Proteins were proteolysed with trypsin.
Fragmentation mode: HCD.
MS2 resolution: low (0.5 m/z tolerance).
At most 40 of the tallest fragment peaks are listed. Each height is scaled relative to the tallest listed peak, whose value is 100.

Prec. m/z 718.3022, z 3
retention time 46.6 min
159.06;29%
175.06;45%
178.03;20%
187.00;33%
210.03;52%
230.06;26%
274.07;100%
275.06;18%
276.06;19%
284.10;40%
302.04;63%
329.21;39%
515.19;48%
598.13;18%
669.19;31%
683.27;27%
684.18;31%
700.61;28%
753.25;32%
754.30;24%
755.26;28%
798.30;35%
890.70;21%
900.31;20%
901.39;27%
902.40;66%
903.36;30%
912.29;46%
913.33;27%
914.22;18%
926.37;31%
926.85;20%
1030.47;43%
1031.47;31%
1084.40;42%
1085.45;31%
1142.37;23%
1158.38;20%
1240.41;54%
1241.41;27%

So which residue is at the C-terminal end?
Residue: arginine (R).

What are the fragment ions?
  175.06 y1
  329.21 y3
  515.19 y4
  798.30 y7
  912.29 y9
  1084.40 y11
  1240.41 y13
  890.70 y18^2
  926.37 y19^2
  302.04 b2
  755.26 b16^2
  683.27 y6-H2O
  669.19 b14-H2O^2
  274.07 a2
  159.06 imm. W
  1085.45 y11+i

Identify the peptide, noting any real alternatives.
* DWAGEC[+57.0215]GHGVGDGGPGEWPGR [99%]